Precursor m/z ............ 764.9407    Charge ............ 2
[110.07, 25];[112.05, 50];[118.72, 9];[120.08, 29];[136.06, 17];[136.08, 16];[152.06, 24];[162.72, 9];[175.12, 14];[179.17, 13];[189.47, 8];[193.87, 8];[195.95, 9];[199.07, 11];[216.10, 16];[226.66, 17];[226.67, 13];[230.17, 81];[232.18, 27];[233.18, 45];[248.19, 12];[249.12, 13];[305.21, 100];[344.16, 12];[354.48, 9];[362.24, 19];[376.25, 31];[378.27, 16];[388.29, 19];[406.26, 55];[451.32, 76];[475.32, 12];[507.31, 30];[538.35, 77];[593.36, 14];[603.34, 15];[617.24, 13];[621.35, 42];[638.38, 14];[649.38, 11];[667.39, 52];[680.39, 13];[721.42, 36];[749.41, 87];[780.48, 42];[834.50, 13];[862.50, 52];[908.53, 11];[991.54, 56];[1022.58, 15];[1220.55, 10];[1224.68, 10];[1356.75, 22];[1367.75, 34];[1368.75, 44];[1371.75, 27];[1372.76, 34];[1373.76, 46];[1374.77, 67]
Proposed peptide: [TMTpro]-TTNQLESK[TMTpro] - 0.99
Elemental formula: C53[13C]14H115N13[15N]4O22
Calculated mass: 1527.8754 Da
Share of listed intensity explained: 48%
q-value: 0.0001
Source protein: Kinectin (KTN1, Q86UP2)
Precursor neutral mass: 1527.867 Da
Fragment matches: 451.32 -> y1 | 538.35 -> y2 | 667.39 -> y3 | 780.48 -> y4 | 908.53 -> y5 | 1022.58 -> y6 | 406.26 -> b1 | 507.31 -> b2 | 621.35 -> b3 | 749.41 -> b4 | 862.50 -> b5 | 991.54 -> b6 | 649.38 -> y3-18 | 603.34 -> b3-18 | 378.27 -> a1 | 593.36 -> a3 | 721.42 -> a4 | 834.50 -> a5 | 344.16 -> internal-TNQ | 305.21 -> tag ion

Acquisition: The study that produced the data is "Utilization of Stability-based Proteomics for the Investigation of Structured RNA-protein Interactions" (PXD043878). Species sampled: Homo sapiens. Sample conditions: strain: LNCaP; material: nuclear lysate. Proteins were cut into peptides with trypsin. Fragmentation was carried out by HCD, with Orbitrap Exploris 480 as the instrument.